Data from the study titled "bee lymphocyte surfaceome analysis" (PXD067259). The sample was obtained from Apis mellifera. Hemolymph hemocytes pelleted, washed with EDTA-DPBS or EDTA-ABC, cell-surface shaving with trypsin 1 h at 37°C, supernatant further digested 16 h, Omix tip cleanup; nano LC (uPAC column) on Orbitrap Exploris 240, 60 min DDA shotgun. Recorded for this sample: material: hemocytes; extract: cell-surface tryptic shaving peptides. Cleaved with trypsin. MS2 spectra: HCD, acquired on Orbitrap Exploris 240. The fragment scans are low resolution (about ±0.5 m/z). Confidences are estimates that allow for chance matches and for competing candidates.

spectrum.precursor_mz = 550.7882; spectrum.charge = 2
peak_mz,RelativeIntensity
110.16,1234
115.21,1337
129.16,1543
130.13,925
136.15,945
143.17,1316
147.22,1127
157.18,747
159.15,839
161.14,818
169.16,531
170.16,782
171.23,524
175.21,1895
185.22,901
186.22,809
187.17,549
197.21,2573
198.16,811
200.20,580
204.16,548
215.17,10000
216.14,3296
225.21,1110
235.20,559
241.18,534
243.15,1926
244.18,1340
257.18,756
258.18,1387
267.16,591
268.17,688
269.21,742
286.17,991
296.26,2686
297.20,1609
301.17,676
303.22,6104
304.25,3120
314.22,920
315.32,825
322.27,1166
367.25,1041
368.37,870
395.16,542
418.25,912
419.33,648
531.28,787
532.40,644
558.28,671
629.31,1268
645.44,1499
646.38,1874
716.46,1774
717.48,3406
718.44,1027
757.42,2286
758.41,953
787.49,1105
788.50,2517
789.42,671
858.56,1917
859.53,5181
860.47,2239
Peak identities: 175.21 = y1+ +R | 303.22 = y2+ +Q | 418.25 = y3+ +D | 531.28 = y4+ +L | 645.44 = y5+ +N | 716.46 = y6+ +A | 787.49 = y7+ +A | 858.56 = y8+ +A | 243.15 = b2+ +EI | 314.22 = b3+ +A | 157.18 = y1-H2O+ | 225.21 = b2-H2O+ | 296.26 = b3-H2O+ | 367.25 = b4-H2O+ | 215.17 = a2+ | 286.17 = a3+ or y2-NH3+
Match: EIAAANLDQR (0.99)
Modifications: none | Calculated monoisotopic mass: 1099.5622 Da | Precursor mass error: -0.3 ppm | Share of listed intensity explained: 37% | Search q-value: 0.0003 | Source protein: Laminin subunit gamma-1 (LOC409474, A0A7M7MQZ9) | Location: 1561-1570 | Protein's organism: Apis mellifera | Observed mass: 1099.562 Da | Order not shown by the fragments: E1-I2